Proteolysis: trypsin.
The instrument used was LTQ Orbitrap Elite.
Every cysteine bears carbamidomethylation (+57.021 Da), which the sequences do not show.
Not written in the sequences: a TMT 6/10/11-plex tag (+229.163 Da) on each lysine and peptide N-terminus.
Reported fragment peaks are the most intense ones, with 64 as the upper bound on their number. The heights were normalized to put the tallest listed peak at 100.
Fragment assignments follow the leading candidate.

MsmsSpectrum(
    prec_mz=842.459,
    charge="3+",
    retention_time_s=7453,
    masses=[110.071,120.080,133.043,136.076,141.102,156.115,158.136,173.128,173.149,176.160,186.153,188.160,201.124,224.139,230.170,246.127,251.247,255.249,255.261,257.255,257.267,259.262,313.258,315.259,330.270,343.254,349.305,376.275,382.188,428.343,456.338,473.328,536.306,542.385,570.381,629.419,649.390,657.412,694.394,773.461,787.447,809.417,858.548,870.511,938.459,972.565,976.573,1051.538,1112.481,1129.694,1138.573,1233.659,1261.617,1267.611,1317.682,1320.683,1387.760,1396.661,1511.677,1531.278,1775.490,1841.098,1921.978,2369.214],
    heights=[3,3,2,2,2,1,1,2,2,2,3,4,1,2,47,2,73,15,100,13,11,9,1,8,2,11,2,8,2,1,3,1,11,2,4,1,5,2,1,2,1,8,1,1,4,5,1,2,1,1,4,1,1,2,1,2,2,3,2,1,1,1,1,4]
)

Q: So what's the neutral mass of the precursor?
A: It comes to 2524.355 Da, via (m/z − 1.00728) × 3.

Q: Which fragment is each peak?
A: 133.04 [Imm-C(cam)], 230.17 [whole tag], 315.26 [a1], 343.25 [b1], 376.28 [y1], 428.34 [a2], 456.34 [b2], 536.31 [y2], 542.39 [a3], 570.38 [b3], 629.42 [a4], 649.39 [y3], 657.41 [b4], 694.39 [b8++], 809.42 [y4], 938.46 [y5], 1051.54 [y6], 1129.69 [b6], 1138.57 [y7], 1267.61 [y8], 1396.66 [y9], 1511.68 [y10]

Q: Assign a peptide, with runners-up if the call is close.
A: LLNSKDEESLECLCK
ID confidence: confident, 99%
Could also be: none in contention

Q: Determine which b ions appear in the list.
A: b1, b2, b3, b4, b6 and b8.